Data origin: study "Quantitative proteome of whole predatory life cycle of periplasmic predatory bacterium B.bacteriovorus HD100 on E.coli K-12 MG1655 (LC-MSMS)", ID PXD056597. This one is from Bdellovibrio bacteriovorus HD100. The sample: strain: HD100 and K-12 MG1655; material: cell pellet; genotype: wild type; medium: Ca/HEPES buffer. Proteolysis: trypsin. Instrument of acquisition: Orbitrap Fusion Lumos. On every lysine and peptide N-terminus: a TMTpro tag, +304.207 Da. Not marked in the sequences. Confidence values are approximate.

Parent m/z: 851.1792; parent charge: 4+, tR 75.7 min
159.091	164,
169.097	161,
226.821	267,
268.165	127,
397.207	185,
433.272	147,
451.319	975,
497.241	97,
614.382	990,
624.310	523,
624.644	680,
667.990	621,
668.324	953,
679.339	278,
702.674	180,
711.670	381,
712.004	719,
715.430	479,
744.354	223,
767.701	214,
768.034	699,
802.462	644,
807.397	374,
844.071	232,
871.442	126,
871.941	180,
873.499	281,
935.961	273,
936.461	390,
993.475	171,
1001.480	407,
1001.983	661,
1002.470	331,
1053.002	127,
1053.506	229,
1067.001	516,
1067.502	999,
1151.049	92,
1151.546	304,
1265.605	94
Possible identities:
1) QMDQWVELNRHEMMPAVEASTYK (almost certain, 99%)
PTMs: only the fixed ones | Calculated mass: 3400.6863 Da | Share of listed intensity explained: 82% | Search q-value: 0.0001 | Species: Bdellovibrio bacteriovorus | Order not shown by the fragments: M2-D3, V6-H11, P15-A16, V17-E18
Explained peaks: {"y1+": 451.32, "y2+": 614.38, "y3+": 715.43, "y4+": 802.46, "y5+": 873.50, "b1+": 433.27, "b3+": 679.34, "b4+": 807.40, "b5+": 993.48, "b11++": 871.44, "b12++": 935.96, "b12+++": 624.31, "b13++": 1001.48, "b13+++": 667.99, "b14++": 1067.00, "b14+++": 711.67, "b16++": 1151.05, "b16+++": 767.70, "int PA": 169.10, "int PAV": 268.17, "int PAVE": 397.21, "W immonium": 159.09, "b12+++ 13C": 624.64, "b13+++ 13C": 668.32, "b14+++ 13C": 712.00, "b11++ 13C": 871.94, "b12++ 13C": 936.46, "b13++ 13C": 1001.98, "b14++ 13C": 1067.50}